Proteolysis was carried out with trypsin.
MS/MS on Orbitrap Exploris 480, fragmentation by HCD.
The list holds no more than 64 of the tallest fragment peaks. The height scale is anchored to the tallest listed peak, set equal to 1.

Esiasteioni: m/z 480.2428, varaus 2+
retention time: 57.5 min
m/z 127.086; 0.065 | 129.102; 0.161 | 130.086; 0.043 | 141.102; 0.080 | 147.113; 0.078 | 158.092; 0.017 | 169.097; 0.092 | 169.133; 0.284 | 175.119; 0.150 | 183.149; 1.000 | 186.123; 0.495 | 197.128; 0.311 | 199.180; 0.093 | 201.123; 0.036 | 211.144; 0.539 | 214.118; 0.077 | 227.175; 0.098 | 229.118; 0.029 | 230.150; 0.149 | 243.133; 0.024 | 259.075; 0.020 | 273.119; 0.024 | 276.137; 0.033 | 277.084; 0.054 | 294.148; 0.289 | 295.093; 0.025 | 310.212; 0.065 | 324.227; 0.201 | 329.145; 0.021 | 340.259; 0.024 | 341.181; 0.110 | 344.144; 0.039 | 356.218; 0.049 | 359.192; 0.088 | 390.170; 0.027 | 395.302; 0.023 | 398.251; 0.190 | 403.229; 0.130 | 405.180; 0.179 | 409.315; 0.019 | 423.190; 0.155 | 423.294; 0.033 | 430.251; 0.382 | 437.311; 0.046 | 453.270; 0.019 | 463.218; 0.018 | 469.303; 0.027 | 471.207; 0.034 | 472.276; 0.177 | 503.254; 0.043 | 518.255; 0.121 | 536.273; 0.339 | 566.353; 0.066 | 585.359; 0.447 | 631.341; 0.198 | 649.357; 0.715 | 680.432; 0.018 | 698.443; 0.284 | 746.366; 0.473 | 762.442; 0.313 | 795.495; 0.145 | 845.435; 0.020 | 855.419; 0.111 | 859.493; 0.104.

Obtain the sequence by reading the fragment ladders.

Neutral precursor mass: 958.471 Da, from m/z 480.2428 at charge 2+.

y series | from C-terminus | start H2O + H+ (19.018):
y1 175.119: +156.101 = R
y3 403.229: +228.110 = a gap, perhaps D + L/I, or E + V, or M + P
y4 518.255: +115.026 = D
y5 631.341: +113.086 = L/I
y6 746.366: +115.025 = D
y7 845.435: +99.069 = V
MH+ exceeds the last y ion by 114.04, corresponding to N

b series, reading in from the N-terminus, initial value a proton (1.007):
b2 214.118: +213.111 = a gap, perhaps G + R, or N + V
b3 329.145: +115.027 = D

Together the steps give NVDLD<gap 228.110>R, with each open stretch written as its mass. Any L could be I.

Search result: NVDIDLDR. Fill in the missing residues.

Gap 228.110 -> LD (228.111)
Calculated mass 958.472 Da; observed 958.471 Da.

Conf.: 0.99
Fragment ions: 175.12 is y1 | 403.23 is y3 | 518.26 is y4 | 631.34 is y5 | 746.37 is y6 | 845.44 is y7 | 214.12 is b2 | 329.15 is b3 | 158.09 is y1-NH3 | 273.12 is y2-NH3 | 186.12 is a2
Likely co-fragmented peptide: VPIIIEM[Oxidation]K (2+), giving 147.11 is y1 | 197.13 is b2 | 294.15 is y2 | 310.21 is b3 | 423.19 is y3 | 423.29 is b4 | 536.27 is y4 | 649.36 is y5 | 762.44 is y6 | 859.49 is y7